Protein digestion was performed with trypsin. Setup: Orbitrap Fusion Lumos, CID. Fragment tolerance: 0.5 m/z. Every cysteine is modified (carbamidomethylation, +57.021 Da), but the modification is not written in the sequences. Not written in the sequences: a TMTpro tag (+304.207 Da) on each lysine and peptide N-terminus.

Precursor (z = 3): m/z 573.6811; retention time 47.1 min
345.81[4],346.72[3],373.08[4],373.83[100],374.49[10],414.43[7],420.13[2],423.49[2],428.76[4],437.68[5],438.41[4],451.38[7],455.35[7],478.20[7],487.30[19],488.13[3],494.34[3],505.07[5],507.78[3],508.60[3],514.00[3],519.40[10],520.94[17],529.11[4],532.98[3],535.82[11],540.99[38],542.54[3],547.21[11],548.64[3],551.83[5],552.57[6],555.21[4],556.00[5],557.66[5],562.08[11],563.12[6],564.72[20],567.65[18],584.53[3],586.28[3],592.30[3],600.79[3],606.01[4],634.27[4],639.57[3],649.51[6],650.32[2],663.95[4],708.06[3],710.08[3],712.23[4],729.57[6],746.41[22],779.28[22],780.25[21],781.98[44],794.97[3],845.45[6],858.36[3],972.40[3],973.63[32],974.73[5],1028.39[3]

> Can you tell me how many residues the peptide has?
Number of residues: 10.

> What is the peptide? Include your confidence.
TIPTQQPPTK, 99%

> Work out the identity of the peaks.
373.83  y4 2+
451.38  y1
487.30  b6 2+
519.40  b2
535.82  b7 2+
567.65  precursor-H2O 3+
649.51  y3
650.32  y3 13C
746.41  y4
973.63  b6
974.73  b6 13C

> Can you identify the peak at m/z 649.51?
It is y3 at m/z 649.51: the last 3 residues (PTK), charge 1+.

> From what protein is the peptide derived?
SH3 domain-containing protein 19 (SH3D19, Q5HYK7), residues 332 to 341.

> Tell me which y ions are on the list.
y1, y3 and y4.